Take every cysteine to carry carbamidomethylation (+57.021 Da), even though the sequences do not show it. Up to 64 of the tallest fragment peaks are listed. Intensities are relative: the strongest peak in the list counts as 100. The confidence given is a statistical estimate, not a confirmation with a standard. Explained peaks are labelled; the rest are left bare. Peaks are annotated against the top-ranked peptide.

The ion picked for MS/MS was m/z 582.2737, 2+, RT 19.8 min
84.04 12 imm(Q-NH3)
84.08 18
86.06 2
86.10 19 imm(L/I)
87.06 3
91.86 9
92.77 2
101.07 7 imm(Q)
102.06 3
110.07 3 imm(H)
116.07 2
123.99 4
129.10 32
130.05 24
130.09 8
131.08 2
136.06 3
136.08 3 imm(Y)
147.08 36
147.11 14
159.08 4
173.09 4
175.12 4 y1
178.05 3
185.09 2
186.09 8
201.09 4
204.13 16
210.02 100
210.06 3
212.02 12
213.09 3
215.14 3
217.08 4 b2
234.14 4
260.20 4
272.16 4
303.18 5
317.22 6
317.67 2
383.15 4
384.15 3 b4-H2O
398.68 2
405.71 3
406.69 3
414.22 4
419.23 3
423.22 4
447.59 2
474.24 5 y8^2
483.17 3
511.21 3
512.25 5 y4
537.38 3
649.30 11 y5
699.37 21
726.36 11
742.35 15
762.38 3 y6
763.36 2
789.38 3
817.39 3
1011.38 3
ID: TDGQIHSYSR
Confidence: highly likely, 90%
Also possible: none in contention
PTMs: none; Elemental formula: C48H74N16O18; Precursor mass error: -3.3 ppm; Intensity explained: 15%; Bonds covered: 5 of 9; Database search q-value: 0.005; Protein: Proteasome activator BLM10 (BLM10, P43583); Protein positions: 481-490; Organism: Saccharomyces cerevisiae

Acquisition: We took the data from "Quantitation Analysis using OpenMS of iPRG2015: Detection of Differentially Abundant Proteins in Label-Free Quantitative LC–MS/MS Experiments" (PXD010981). The sample was obtained from Saccharomyces cerevisiae. Conditions of this sample: strain: S288c (ATCC 204508); material: tryptic digest of whole cells with spiked-in protein digests; spike-in mixture: sample 1. The enzyme used for digestion was trypsin. Instrument: Q Exactive (fragmentation by HCD).